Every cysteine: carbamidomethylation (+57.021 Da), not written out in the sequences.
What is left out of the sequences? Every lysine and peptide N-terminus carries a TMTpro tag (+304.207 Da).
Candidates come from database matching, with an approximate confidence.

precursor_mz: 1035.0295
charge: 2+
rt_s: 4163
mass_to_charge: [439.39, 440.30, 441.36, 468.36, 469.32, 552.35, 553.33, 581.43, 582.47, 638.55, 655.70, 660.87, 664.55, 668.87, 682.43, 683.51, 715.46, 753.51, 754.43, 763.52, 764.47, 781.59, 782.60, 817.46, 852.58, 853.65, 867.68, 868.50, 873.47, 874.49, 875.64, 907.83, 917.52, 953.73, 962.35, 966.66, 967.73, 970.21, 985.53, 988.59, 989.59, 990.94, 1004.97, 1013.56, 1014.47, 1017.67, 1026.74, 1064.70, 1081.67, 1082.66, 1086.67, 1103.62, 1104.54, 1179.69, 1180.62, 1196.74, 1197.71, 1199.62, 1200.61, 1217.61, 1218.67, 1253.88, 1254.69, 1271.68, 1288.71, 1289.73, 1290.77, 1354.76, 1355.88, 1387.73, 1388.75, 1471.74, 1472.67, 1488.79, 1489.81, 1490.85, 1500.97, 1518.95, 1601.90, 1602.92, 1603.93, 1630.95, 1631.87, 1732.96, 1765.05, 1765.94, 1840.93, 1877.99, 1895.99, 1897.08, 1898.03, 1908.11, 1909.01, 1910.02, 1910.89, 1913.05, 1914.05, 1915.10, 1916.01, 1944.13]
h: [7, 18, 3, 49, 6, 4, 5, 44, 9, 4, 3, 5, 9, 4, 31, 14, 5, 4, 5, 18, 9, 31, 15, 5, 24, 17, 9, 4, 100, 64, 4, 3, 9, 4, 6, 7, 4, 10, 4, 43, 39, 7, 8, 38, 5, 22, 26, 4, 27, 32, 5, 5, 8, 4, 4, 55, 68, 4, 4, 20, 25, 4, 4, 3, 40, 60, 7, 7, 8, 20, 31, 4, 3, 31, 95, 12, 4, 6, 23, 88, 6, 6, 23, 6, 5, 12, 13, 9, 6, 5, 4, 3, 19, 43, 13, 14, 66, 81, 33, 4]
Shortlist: {"YITVANDDGTYITYR": "very high, 99%"}
Mods: only the fixed ones
Formula: C87[13C]7H142N20[15N]2O30
Calculated mass: 2068.0438 Da
Cleavages seen: 11 of 14
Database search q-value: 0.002
Protein match: DNA-directed RNA polymerase subunit beta (rpoB, A0A5P2AQG2)
Protein positions: 642-656
Precursor neutral mass: 2068.044 Da
Residues the ladder does not order: G9-T10, T13-R15
Peak annotations: 439.39 (y3), 440.30 (a1), 468.36 (b1), 469.32 (b1 M+1), 552.35 (y4), 581.43 (b2), 582.47 (b2 M+1), 664.55 (b3-H2O), 682.43 (b3), 683.51 (b3 M+1), 715.46 (y5), 753.51 (a4), 763.52 (b4-H2O), 764.47 (b4-H2O M+1), 781.59 (b4), 782.60 (b4 M+1), 852.58 (b5), 853.65 (b5 M+1), 873.47 (y7), 874.49 (y7 M+1), 966.66 (b6), 967.73 (b6 M+1), 988.59 (y8), 1064.70 (b7-NH3), 1081.67 (b7), 1103.62 (y9), 1179.69 (b8-NH3), 1180.62 (b8-NH3 M+1), 1196.74 (b8), 1199.62 (y10-H2O), 1200.61 (y10-NH3), 1217.61 (y10), 1271.68 (y11-NH3), 1288.71 (y11), 1354.76 (b10), 1387.73 (y12), 1471.74 (y13-NH3), 1472.67 (y13-NH3 M+1), 1488.79 (y13), 1601.90 (y14), 1630.95 (b12), 1877.99 (b14-NH3)

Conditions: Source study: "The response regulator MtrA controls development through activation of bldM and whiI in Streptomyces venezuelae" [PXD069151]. The sample was sourced from Streptomyces venezuelae. Mycelium from 5-day agar colonies lysed (SDS, French press, boiling), methanol/chloroform precipitated, trypsin digested, TMT16plex (12 channels) labelled, pooled, high-pH reversed-phase fractionated, analysed on Orbitrap Eclipse with RTS. Conditions of this sample: strain: NRRL B-65442; material: mycelium from agar colonies; time: 5 days; mixed channels: wild type and mtrA deletion, each on MYM agar and R2YE agar; genome: NZ_CP018074.1. The protein sample was treated with trypsin for digestion. Acquisition details: instrument Orbitrap Eclipse, fragmentation CID. MS2 resolution: low (0.5 m/z tolerance).